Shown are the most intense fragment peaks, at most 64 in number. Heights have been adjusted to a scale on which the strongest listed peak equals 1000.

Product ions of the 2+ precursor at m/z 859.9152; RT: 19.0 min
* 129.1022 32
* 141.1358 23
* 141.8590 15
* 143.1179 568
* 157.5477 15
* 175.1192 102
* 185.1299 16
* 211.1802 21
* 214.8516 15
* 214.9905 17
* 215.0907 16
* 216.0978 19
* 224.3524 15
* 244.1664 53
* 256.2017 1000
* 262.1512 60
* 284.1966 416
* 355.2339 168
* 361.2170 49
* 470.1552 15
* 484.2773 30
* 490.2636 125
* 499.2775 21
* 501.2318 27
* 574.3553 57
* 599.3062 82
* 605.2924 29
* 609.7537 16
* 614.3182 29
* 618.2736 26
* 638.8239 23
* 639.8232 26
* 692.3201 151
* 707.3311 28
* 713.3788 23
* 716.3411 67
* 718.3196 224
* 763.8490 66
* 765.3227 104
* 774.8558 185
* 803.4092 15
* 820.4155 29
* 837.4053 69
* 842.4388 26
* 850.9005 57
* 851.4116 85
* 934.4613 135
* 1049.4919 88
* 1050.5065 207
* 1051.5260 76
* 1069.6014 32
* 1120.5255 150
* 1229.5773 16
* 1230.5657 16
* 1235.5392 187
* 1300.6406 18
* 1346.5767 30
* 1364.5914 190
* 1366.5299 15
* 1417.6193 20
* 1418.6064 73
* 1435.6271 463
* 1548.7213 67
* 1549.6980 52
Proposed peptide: [Carbamidomethyl]-LLAEDADNKSDEVSR
P(correct): 80%
Close rivals: none in contention
Peak labels: 175.1192 y1; 262.1512 y2; 361.2170 y3; 490.2636 y4; 605.2924 y5; 692.3201 y6; 820.4155 y7; 934.4613 y8; 1049.4919 y9; 1120.5255 y10; 1235.5392 y11; 618.2736 y11²⁺; 1364.5914 y12; 1435.6271 y13; 718.3196 y13²⁺; 1548.7213 y14; 774.8558 y14²⁺; 284.1966 b2; 355.2339 b3; 484.2773 b4; 599.3062 b5; 1229.5773 b11; 1346.5767 y12-H2O; 1417.6193 y13-H2O; 1418.6064 y13-NH3; 763.8490 b14-H2O²⁺; 143.1179 a1; 256.2017 a2; 850.9005 precursor-H2O²⁺; 851.4116 precursor-NH3²⁺; 185.1299 internal-LA

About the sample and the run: Sample origin: Psylliodes chrysocephalus. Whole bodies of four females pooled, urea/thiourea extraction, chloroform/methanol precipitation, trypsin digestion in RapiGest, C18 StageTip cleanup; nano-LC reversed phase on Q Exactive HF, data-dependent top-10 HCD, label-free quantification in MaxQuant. Sample conditions: material: whole body, adult females (pool of 4). Cleaved with trypsin. Which fragmentation method? HCD.